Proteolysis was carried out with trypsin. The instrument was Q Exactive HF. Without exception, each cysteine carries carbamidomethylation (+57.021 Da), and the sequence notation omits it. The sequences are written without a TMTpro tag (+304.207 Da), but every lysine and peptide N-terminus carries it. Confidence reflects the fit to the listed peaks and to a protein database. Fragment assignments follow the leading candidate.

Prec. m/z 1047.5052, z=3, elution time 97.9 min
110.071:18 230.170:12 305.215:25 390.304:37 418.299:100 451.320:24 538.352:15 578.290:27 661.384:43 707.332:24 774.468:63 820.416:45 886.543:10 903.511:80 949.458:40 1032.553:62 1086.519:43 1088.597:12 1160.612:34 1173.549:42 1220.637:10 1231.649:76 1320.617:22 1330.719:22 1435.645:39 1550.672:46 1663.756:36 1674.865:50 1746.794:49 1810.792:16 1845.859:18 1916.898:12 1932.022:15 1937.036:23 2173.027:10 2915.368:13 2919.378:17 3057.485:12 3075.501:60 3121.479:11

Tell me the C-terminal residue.
Arginine (R)

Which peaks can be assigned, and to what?
b1 418.299; b6 903.511; b9 1231.649; b5 774.468; b7 1032.553; y15-CH4SO 1746.794; y13 1550.672; y7 820.416; b4 661.384; y9 1086.519; y10 1173.549; y8 949.458; y12 1435.645; a1 390.304; y14 1663.756; b8 1160.612; y5 578.290; intact tag 305.215; y6 707.332; b10 1330.719; y11 1320.617; imm(H) 110.071; y16-CH4SO 1845.859; y15 1810.792; y17-CH4SO 1916.898

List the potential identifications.
IGGELEEQAVM[+15.9949]LDDFSHELESTQSR
Posterior probability: 0.99